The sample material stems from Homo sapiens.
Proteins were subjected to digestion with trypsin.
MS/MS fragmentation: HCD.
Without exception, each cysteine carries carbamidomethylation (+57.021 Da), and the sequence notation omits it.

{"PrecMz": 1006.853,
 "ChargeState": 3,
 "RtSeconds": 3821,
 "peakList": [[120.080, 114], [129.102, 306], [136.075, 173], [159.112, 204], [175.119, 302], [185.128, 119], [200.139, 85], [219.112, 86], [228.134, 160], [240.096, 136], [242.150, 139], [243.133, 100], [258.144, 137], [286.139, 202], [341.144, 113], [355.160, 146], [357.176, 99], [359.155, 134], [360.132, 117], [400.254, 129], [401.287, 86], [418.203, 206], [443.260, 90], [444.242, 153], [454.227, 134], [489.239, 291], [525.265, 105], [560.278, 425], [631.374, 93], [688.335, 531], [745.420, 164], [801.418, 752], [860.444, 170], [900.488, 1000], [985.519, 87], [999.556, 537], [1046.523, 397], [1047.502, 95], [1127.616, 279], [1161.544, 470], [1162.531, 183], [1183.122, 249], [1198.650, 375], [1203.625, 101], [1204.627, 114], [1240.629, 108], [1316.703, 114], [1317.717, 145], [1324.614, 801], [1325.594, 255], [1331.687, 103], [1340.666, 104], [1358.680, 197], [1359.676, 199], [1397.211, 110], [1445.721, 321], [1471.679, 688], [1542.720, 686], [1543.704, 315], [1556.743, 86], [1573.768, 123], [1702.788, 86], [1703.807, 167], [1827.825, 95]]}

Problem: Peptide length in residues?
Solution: Length: 27 residues.

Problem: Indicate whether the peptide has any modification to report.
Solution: Yes. Reportable: carbamylation on the N-terminus.

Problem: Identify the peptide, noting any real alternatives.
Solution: [+43.0058]-ATKVGKDELFALEQSCAQVVLQAANER (probable)

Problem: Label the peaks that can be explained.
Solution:
y8	900.49
y7	801.42
y9	999.56
y6	688.34
y5	560.28
y11	1198.65
y13	1445.72
y1	175.12
y4	489.24
y10	1127.62
y3	418.20
y12 iso1	1359.68
y12	1358.68
int. QV	228.13
int. LQ	242.15
y14	1573.77
int. AL	185.13
int. CAQ	360.13
F immonium	120.08
b11 iso1	1204.63
y12-H2O	1340.67
b11	1203.63
int. EL	243.13
b4	443.26
b9	985.52
int. FA	219.11
y14-NH3	1556.74
int. QV-CO	200.14

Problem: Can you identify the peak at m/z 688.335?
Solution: Peak m/z 688.335 -> y6: the last 6 residues (QAANER), charge 1+.